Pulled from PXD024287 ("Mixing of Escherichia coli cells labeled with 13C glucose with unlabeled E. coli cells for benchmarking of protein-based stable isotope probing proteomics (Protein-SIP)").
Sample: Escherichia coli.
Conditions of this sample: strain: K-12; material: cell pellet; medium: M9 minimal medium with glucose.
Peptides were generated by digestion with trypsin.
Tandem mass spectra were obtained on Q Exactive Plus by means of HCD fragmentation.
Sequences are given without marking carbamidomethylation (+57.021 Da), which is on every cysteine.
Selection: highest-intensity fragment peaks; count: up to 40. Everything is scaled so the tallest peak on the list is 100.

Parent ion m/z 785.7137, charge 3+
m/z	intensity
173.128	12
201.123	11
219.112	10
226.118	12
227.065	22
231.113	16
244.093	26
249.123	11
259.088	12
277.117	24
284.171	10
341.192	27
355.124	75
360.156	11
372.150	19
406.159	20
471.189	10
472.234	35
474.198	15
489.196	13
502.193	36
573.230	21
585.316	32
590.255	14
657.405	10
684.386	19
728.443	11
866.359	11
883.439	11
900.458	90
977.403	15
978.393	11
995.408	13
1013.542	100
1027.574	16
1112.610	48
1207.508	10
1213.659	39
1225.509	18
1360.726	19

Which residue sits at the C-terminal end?
Lysine [K].

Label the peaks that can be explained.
[(284.171, "y(2)"), (341.192, "y(3)"), (472.234, "y(4)"), (585.316, "y(5)"), (684.386, "y(6)"), (900.458, "y(8)"), (1013.542, "y(9)"), (1112.610, "y(10)"), (1213.659, "y(11)"), (1360.726, "y(12)"), (883.439, "y(15)++"), (244.093, "b(2)"), (372.150, "b(3)"), (590.255, "b(5)"), (866.359, "b(7)"), (995.408, "b(8)"), (227.065, "b(2)-NH3"), (355.124, "b(3)-NH3"), (502.193, "b(4)-NH3"), (573.230, "b(5)-NH3"), (977.403, "b(8)-H2O"), (1225.509, "b(10)-H2O"), (173.128, "int(TV-CO)"), (201.123, "int(TV)"), (219.112, "int(FA)"), (231.113, "int(FT-H2O)"), (249.123, "int(FT)"), (277.117, "int(FE)"), (406.159, "int(FEE)")]

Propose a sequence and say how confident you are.
- QDQFAFEEFTVLDTVIMGHK | 99%